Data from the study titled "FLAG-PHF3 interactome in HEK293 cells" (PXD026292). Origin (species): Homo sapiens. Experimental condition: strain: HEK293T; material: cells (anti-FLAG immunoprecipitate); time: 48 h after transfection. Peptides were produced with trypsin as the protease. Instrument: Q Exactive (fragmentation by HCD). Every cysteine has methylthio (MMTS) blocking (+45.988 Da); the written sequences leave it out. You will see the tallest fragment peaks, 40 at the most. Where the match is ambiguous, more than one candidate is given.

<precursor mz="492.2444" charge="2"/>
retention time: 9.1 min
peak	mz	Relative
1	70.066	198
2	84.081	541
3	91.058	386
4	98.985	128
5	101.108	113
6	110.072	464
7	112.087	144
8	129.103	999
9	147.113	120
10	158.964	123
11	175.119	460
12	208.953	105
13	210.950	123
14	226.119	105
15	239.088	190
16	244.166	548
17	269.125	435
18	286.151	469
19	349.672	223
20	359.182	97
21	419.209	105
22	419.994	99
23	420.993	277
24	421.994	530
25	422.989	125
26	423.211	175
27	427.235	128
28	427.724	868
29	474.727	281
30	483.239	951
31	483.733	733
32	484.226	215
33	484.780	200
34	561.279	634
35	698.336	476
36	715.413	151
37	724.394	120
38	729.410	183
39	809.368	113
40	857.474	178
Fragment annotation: 70.066 = immonium P, 110.072 = immonium H, 112.087 = immonium R-NH3, 175.119 = y1, 269.125 = b2-NH3, 286.151 = b2, 349.672 = y5++, 359.182 = y2-H2O, 419.209 = y6-NH3++, 423.211 = b3, 427.724 = y6++, 483.239 = precursor-H2O++, 483.733 = precursor-NH3++, 561.279 = y4, 698.336 = y5, 809.368 = b6
What it could be:
  ERHPSW[+15.9949]R (60%)
  another sequence or form (40%)